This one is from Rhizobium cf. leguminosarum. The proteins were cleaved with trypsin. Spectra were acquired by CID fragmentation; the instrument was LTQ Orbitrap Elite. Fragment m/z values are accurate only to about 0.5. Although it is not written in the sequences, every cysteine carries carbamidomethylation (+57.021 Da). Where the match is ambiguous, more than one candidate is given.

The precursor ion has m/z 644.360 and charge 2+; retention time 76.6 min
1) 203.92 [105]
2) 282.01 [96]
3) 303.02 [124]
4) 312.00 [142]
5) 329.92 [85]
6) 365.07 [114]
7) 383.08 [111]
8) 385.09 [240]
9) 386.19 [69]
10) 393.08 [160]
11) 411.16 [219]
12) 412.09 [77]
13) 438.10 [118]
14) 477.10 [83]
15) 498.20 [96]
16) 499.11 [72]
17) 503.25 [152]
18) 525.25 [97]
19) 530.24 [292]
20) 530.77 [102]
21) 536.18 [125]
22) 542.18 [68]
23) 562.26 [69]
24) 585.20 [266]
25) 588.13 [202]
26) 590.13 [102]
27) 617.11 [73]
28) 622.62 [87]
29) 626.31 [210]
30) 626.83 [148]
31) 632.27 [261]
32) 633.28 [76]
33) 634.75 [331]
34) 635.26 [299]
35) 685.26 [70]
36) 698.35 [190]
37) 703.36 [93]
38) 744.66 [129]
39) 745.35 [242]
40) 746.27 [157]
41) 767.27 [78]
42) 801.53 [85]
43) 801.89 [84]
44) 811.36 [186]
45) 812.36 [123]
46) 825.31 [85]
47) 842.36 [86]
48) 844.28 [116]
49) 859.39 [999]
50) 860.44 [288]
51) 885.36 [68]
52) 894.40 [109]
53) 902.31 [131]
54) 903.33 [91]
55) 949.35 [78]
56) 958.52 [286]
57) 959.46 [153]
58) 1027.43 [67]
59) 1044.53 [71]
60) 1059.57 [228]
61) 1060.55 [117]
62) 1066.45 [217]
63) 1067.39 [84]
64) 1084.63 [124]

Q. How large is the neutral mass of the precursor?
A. 1286.705 Da, from (m/z − 1.00728) × 2.

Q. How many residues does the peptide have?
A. A total of 12 residues.

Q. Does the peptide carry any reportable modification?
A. None.

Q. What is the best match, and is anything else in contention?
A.
- EVTVNLESLVGK (0.99)

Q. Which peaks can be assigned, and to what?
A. 203.92 = y(2) | 303.02 = y(3) | 312.00 = b(3)-H2O | 411.16 = b(4)-H2O | 503.25 = y(5) | 525.25 = b(5)-H2O | 530.24 = y(10)²⁺ | 632.27 = y(6) | 633.28 = y(6) 13C | 635.26 = parent-H2O²⁺ | 745.35 = y(7) | 767.27 = b(7)-H2O | 842.36 = y(8)-NH3 | 859.39 = y(8) | 860.44 = y(8) 13C | 958.52 = y(9) | 959.46 = y(9) 13C | 1059.57 = y(10) | 1060.55 = y(10) 13C | 1066.45 = b(10)-H2O | 1067.39 = b(10)-H2O 13C | 1084.63 = b(10)